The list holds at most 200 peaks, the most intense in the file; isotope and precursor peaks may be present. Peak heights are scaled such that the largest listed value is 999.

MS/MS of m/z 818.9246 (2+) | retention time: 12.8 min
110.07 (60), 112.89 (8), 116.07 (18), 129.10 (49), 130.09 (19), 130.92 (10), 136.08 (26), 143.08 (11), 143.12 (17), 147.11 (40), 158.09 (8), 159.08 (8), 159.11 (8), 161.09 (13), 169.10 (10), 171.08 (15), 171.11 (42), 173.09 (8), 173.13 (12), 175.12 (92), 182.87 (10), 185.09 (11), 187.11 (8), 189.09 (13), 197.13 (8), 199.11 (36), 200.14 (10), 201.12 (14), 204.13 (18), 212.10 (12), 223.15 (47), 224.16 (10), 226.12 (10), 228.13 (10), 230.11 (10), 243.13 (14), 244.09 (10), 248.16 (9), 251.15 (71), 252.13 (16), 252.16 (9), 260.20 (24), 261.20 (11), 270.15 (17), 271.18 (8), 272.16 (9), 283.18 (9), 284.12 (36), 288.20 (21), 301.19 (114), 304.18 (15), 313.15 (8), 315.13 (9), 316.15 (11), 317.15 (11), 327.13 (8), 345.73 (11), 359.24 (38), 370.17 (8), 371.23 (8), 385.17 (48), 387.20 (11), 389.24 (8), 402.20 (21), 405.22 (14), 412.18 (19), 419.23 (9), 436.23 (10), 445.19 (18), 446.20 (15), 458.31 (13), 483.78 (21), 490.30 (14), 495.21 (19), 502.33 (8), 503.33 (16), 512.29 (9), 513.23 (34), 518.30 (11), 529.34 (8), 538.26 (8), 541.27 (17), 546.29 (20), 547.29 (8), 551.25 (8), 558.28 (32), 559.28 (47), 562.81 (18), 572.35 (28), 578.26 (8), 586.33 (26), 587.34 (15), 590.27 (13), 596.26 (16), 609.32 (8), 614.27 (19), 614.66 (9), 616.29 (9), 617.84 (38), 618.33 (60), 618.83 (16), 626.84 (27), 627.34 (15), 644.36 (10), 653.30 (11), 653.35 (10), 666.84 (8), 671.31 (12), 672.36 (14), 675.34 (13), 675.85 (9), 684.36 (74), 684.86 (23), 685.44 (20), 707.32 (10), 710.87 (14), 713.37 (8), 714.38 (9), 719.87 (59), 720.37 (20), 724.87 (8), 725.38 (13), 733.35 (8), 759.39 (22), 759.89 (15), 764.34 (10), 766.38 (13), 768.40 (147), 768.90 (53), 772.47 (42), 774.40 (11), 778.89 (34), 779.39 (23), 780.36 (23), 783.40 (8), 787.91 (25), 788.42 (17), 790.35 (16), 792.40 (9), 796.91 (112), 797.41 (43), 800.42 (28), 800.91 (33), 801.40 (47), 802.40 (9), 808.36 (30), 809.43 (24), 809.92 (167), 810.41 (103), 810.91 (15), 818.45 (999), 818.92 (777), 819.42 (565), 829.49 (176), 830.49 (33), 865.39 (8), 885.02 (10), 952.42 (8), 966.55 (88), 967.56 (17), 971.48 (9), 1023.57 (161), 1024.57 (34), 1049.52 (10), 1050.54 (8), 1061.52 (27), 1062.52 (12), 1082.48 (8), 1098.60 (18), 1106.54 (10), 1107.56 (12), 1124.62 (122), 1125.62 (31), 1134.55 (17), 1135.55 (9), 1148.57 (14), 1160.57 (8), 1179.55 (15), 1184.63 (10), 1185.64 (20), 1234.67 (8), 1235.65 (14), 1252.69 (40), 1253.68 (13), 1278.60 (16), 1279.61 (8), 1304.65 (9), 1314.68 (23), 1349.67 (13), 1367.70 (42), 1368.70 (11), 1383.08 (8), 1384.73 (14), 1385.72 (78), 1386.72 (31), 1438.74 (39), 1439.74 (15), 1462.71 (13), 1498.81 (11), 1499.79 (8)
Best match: TPADQTGHGSLNVALR
Conf.: 99%
Modified residues: none
Calculated mass: 1635.8329 Da
Intensity explained: 57%
Cleavages seen: 15 of 15
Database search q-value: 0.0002
Species: Saccharomyces cerevisiae
Measured neutral mass: 1635.835 Da
Specificity: one end was not made by the enzyme
Assigned peaks: {"175.12": "y1+", "288.20": "y2+", "359.24": "y3+", "458.31": "y4+", "572.35": "y5+", "685.44": "y6+", "772.47": "y7+", "829.49": "y8+", "966.55": "y9+", "483.78": "y9++", "1023.57": "y10+", "512.29": "y10++", "1124.62": "y11+", "562.81": "y11++", "1252.69": "y12+", "626.84": "y12++", "1367.70": "y13+", "684.36": "y13++", "1438.74": "y14+", "719.87": "y14++", "768.40": "y15++", "199.11": "b2+", "270.15": "b3+", "385.17": "b4+", "513.23": "b5+", "614.27": "b6+", "808.36": "b8+", "865.39": "b9+", "952.42": "b10+", "1179.55": "b12+", "590.27": "b12++", "1278.60": "b13+", "1462.71": "b15+", "158.09": "y1-NH3+", "271.18": "y2-NH3+", "1234.67": "y12-H2O+", "1235.65": "y12-NH3+", "617.84": "y12-H2O++", "618.33": "y12-NH3++", "675.34": "y13-H2O++", "710.87": "y14-H2O++", "759.39": "y15-H2O++", "252.13": "b3-H2O+", "495.21": "b5-H2O+", "596.26": "b6-H2O+", "653.30": "b7-H2O+", "790.35": "b8-H2O+", "171.11": "a2+", "780.36": "a8+", "809.92": "precursor-H2O++", "818.92": "precursor++", "159.08": "int(TG)", "169.10": "int(PA)", "173.13": "int(SL-CO)", "200.14": "int(LN-CO)", "201.12": "int(SL)", "212.10": "int(QT-H2O)", "228.13": "int(LN)", "230.11": "int(QT)", "244.09": "int(DQ)", "284.12": "int(PAD)", "315.13": "int(ADQ)", "412.18": "int(PADQ)", "110.07": "H immonium", "618.83": "y12-NH3++ isotope", "627.34": "y12++ isotope", "684.86": "y13++ isotope", "720.37": "y14++ isotope", "759.89": "y15-H2O++ isotope", "768.90": "y15++ isotope", "810.41": "precursor-H2O++ isotope", "810.91": "precursor-H2O++ 2nd isotope", "819.42": "precursor++ isotope", "830.49": "y8+ isotope", "967.56": "y9+ isotope", "1024.57": "y10+ isotope", "1125.62": "y11+ isotope", "1253.68": "y12+ isotope", "1279.61": "b13+ isotope", "1368.70": "y13+ isotope", "1439.74": "y14+ isotope"}

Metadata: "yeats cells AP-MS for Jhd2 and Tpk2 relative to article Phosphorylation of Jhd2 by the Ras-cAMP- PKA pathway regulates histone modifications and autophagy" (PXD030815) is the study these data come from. The origin of the sample is Saccharomyces cerevisiae. Conditions of this sample: material: affinity-purified protein complexes from cell lysate; medium: YPD rich medium; time: grown to OD600 1.0; extract: anti-FLAG or IgG bead affinity purification, on-bead trypsin digest. Proteins were subjected to digestion with trypsin. Instrument: Q Exactive HF (fragmentation by HCD).